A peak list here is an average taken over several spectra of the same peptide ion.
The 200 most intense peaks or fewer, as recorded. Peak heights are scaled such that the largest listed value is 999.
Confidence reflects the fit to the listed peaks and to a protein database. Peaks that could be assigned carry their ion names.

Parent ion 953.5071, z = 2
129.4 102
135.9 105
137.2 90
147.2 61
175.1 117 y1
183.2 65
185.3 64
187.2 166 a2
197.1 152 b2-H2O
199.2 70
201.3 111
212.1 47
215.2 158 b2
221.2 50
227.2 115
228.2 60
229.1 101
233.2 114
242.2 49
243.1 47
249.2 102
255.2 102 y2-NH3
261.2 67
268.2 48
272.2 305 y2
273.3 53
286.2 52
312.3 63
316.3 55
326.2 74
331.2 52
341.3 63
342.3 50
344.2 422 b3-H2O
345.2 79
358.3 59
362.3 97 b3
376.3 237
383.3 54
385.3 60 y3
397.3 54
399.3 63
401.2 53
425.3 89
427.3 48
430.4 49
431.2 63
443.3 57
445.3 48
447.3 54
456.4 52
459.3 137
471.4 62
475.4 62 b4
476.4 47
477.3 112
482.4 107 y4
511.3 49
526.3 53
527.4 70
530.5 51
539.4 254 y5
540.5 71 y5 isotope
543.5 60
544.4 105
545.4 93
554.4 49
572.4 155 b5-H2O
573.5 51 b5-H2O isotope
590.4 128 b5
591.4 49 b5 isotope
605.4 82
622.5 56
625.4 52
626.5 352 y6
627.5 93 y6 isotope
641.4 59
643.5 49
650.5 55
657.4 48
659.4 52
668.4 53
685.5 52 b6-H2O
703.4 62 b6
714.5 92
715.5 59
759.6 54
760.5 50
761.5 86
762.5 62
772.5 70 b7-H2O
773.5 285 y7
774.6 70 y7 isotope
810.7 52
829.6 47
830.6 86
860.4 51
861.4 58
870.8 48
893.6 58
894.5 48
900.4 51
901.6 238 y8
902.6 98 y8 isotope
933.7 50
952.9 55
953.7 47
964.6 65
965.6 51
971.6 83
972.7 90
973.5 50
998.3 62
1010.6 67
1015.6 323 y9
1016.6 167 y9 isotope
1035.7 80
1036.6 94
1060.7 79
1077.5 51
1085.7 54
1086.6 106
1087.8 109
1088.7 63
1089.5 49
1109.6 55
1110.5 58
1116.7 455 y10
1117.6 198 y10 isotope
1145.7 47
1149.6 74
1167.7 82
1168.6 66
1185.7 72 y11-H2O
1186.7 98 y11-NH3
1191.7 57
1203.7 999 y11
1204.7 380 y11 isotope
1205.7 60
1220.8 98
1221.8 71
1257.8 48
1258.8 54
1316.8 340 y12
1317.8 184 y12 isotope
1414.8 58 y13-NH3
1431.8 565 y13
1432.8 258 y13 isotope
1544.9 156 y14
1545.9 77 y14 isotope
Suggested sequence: LTFLDLSTNQFSGPLPR
Est. probability: 99%
Modifications: none
Share of listed intensity explained: 52%
Cleavages seen: 15 of 16

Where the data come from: Species sampled: Zea mays. MS2 fragmentation method: HCD. Fragments were measured at unit resolution, so match them within 0.5 m/z.